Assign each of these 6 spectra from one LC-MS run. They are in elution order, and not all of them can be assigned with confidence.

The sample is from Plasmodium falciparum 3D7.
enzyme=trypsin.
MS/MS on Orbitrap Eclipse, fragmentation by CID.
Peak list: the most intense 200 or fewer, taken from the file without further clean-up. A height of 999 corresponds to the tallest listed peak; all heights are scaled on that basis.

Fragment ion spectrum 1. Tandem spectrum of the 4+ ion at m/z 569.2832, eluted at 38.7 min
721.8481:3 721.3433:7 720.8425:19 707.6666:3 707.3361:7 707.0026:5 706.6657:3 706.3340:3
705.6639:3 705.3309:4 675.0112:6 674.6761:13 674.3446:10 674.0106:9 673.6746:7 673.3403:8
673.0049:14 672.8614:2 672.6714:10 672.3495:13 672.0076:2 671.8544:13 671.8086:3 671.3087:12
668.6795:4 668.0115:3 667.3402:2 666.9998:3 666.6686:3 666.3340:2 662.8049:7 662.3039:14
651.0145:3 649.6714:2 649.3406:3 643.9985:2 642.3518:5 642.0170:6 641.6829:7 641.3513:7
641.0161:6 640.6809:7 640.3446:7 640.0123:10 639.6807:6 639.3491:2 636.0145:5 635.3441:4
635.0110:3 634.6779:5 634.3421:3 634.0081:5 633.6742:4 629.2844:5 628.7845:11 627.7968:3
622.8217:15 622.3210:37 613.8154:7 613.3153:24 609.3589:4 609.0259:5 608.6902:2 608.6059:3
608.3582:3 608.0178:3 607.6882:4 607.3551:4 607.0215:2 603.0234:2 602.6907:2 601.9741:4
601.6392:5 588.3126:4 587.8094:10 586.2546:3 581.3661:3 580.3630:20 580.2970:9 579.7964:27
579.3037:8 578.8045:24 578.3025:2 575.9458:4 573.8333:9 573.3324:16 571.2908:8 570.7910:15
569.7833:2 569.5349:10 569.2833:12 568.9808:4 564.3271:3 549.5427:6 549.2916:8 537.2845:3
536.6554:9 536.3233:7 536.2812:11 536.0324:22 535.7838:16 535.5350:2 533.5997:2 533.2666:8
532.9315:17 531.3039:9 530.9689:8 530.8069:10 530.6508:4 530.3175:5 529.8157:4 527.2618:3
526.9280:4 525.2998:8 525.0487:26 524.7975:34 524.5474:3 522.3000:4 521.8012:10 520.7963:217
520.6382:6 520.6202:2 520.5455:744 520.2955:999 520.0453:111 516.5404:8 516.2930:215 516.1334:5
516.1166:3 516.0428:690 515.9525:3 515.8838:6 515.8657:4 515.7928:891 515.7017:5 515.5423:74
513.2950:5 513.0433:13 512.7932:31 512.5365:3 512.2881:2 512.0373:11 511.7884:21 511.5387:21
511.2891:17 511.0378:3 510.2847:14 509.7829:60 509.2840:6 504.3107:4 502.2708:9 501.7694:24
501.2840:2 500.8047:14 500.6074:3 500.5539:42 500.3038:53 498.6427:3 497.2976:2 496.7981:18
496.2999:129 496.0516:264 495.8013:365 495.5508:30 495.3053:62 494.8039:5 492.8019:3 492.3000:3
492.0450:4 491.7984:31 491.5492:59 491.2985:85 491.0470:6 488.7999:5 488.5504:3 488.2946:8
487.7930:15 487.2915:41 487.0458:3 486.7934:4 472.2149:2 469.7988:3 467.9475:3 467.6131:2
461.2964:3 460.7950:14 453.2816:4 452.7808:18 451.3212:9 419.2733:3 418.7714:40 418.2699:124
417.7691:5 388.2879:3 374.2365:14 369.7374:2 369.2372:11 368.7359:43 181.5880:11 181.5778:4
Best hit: unknown
Neutral mass: 2273.104 Da

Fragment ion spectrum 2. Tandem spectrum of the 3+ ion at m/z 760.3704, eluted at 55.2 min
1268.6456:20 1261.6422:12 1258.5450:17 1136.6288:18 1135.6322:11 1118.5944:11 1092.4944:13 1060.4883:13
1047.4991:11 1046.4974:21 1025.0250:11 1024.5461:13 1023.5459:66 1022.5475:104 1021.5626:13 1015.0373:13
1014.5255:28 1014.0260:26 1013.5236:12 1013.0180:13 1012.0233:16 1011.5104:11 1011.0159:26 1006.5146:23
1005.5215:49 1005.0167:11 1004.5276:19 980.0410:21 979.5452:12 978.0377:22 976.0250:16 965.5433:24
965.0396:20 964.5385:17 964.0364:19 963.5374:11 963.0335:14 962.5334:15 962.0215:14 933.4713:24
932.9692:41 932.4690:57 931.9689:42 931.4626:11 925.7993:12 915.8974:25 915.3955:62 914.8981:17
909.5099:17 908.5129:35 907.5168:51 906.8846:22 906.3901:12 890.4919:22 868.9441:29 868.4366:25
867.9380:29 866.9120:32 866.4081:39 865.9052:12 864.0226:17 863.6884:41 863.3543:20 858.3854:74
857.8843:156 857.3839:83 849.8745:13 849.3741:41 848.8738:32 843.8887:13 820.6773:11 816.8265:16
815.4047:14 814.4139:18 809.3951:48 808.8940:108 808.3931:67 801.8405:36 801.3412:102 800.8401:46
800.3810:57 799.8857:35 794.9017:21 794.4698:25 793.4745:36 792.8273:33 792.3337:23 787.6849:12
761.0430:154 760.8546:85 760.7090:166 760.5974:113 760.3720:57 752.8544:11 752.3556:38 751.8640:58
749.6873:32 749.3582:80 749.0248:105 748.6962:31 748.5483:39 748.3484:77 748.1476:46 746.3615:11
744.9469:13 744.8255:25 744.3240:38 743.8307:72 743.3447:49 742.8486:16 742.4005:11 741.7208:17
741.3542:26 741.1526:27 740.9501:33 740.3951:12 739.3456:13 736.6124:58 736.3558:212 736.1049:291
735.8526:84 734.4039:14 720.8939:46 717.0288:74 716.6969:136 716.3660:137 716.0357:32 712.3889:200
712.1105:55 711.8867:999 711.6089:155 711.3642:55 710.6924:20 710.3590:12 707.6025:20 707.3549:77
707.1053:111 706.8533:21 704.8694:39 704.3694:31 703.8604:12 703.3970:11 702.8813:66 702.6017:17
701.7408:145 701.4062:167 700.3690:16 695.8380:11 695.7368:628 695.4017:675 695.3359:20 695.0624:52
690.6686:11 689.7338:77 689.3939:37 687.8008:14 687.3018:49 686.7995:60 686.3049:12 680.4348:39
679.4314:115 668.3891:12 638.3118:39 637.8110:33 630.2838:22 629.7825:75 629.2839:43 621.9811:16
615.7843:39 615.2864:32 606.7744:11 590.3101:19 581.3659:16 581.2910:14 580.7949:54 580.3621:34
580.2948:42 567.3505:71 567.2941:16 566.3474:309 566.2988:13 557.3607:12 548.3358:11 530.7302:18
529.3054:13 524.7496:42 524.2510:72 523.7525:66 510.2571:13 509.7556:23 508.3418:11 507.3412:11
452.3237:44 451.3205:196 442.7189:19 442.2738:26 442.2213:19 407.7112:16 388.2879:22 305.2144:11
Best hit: (+304.21)-NMYTTNDNNNNNNK(+304.21)
Confidence in the match: long shot
Neutral mass: 2278.089 Da
Fragment ions: whole tag at 305.2144 | y1 at 451.3205 | y1 M+1 at 452.3237 | y2-NH3 at 548.3358 | precursor 3+ at 760.3720 | b4 at 814.4139 | y6-NH3 at 1004.5276 | b8 at 1258.5450

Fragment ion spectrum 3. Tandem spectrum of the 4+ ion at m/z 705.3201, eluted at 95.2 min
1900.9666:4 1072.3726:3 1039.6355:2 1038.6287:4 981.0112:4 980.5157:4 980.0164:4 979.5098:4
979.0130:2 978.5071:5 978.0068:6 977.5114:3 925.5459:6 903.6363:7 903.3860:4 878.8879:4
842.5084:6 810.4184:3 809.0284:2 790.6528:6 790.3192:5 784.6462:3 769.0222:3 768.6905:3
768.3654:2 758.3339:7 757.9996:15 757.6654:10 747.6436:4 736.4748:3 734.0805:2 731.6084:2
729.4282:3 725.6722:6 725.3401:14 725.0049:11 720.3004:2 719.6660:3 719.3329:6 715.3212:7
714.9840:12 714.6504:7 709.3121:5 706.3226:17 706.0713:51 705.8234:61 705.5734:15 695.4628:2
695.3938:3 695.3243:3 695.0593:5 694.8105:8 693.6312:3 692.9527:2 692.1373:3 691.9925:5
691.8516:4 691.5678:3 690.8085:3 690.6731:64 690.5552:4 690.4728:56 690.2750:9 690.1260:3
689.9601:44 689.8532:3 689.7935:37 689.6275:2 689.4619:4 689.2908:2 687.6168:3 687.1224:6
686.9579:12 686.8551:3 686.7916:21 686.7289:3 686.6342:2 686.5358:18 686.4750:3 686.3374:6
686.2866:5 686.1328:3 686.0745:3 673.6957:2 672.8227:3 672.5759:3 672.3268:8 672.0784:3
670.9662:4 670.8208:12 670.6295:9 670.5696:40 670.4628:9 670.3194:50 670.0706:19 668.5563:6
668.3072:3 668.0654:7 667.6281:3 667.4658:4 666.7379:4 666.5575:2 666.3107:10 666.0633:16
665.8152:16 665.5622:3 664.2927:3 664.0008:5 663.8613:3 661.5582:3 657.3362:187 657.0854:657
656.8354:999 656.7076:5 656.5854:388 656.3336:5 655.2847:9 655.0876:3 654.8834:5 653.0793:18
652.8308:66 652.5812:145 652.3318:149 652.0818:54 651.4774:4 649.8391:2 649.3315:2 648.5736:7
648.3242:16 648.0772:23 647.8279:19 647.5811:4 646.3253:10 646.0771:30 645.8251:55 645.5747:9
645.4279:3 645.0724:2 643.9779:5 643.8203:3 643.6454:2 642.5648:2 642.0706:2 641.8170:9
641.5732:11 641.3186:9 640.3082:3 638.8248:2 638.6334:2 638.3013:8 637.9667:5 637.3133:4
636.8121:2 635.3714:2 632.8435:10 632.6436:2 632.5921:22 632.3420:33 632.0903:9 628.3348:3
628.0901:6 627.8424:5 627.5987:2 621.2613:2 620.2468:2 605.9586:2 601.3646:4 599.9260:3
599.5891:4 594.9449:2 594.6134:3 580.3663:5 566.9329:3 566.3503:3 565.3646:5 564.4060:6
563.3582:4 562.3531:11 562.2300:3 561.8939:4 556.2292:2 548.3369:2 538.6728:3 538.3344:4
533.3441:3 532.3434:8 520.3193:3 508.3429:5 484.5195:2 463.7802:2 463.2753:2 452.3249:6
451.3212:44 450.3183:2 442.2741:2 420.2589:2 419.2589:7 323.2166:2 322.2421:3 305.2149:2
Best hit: none found
Neutral mass: 2817.251 Da

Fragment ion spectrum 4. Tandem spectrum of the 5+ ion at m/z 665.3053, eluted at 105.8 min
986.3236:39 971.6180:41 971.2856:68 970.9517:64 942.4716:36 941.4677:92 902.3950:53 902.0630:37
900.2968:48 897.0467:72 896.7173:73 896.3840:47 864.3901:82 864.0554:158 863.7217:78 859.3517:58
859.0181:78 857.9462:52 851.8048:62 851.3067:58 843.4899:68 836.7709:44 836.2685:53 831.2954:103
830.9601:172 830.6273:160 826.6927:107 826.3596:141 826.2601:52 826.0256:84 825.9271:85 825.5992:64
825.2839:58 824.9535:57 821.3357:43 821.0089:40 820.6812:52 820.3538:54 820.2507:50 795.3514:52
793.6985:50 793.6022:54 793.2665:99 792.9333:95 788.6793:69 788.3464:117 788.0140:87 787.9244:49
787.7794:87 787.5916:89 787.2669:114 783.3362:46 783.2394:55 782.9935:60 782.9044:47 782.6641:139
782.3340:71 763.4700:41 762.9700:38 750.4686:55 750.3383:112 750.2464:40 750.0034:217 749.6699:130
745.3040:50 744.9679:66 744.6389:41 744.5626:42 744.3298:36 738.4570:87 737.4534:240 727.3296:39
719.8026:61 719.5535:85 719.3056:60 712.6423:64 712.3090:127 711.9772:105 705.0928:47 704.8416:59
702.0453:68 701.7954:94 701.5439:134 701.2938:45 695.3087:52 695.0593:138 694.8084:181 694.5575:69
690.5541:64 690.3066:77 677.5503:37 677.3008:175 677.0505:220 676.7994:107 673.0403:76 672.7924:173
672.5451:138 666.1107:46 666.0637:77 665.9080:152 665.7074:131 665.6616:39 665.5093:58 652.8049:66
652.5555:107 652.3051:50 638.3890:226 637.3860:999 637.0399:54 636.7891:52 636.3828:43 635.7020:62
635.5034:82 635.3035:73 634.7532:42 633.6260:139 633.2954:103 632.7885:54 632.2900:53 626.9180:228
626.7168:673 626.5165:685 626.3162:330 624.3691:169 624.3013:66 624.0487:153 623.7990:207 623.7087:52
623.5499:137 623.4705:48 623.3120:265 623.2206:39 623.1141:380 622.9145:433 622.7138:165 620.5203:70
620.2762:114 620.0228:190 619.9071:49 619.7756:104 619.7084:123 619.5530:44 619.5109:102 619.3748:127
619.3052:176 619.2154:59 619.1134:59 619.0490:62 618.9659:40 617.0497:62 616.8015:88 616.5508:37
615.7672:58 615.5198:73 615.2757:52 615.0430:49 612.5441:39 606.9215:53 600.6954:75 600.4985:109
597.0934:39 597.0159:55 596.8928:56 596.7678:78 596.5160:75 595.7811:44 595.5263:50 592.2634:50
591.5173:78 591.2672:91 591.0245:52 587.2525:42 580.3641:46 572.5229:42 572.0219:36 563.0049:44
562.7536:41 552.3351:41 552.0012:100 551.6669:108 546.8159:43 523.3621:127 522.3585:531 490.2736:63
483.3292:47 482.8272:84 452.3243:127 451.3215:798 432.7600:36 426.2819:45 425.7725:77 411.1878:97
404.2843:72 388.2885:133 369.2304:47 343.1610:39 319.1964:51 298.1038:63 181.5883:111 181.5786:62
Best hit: no peptide assigned
Neutral mass: 3321.490 Da

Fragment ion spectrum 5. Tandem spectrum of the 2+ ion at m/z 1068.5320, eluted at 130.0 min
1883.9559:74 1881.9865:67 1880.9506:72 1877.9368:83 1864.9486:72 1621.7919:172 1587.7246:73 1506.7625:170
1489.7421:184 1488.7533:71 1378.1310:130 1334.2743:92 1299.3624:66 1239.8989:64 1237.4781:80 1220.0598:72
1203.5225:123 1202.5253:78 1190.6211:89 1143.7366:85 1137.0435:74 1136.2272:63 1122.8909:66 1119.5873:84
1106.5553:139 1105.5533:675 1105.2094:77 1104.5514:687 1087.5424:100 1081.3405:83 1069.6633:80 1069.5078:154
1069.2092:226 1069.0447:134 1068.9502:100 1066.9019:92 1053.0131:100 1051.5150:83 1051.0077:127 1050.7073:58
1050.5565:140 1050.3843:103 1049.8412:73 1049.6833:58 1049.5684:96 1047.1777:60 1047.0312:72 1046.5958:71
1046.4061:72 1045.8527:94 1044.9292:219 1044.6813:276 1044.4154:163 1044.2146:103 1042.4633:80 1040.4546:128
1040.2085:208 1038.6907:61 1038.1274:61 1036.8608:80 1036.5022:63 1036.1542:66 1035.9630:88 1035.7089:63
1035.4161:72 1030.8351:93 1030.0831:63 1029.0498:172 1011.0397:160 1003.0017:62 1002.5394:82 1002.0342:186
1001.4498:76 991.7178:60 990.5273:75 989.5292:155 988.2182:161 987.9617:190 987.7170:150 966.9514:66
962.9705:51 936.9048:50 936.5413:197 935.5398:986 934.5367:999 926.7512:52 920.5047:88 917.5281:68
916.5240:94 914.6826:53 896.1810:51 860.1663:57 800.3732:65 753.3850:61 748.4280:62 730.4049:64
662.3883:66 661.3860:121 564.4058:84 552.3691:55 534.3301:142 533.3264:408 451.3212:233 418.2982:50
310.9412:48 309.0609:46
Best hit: unknown
Neutral mass: 2135.049 Da

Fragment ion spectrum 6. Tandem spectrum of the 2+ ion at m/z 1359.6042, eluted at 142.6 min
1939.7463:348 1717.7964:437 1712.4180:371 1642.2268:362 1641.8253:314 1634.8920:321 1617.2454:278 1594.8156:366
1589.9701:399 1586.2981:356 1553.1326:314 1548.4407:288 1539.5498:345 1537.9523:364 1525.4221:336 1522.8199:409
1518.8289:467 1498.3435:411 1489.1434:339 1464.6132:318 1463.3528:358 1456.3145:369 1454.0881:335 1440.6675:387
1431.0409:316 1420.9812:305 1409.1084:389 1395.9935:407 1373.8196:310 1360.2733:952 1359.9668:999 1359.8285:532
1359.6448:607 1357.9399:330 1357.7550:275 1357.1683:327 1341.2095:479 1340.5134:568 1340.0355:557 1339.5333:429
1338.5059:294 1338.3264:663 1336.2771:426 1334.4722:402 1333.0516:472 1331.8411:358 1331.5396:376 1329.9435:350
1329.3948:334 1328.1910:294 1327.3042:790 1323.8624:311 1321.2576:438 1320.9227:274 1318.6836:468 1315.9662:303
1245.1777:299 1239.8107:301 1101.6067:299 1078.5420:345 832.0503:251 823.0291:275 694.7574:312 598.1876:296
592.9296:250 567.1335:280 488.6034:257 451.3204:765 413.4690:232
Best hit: none found
Neutral mass: 2717.194 Da